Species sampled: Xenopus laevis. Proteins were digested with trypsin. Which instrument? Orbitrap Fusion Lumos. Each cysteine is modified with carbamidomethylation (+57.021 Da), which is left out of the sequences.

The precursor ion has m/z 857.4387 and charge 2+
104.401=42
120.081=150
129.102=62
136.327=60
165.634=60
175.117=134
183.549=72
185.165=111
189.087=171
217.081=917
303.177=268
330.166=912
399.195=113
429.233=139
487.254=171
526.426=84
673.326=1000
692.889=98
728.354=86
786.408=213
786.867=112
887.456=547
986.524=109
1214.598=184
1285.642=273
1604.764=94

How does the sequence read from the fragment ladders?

For precursor m/z 857.4387 and charge 2+: neutral mass 1712.863 Da.

Start at 19.018 (water plus a proton) and follow the y series from the C-terminus:
y1 175.117: +156.099 = R
y2 303.177: +128.060 = Q
y? 673.326: +370.149 = a gap, left open
y? 786.408: +113.082 = L/I
y? 887.456: +101.048 = T
y? 986.524: +99.068 = V
y? 1214.598: +228.074 = tentatively M + P, or N + N, order unknown
y? 1285.642: +71.044 = A
From the last y ion up to MH+: 428.23 = a gap, left open

b series (read from the N-terminus; start 1.007, a proton):
b2 217.081: +216.074 = tentatively D + T, or E + S, order unknown
b3 330.166: +113.085 = L/I
b4 429.233: +99.067 = V
b? 728.354: +299.121 = a gap, left open

Partial sequence: <216.074>LVA<228.074>VTL<370.149>QR. Mass does not tell L from I, so L stands for either.

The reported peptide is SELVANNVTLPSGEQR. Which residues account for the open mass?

216.074: SE, 216.075 by calculation
228.074: NN, 228.086 by calculation
370.149: PSGE, 370.149 by calculation
Its calculated mass is 1712.869 Da, and the precursor gives 1712.863.

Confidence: secure
Matched peaks:
175.117	y1
303.177	y2
673.326	y6
786.408	y7
887.456	y8
986.524	y9
1214.598	y11
1285.642	y12
217.081	b2
330.166	b3
429.233	b4
728.354	b7
189.087	a2
399.195	internal VANN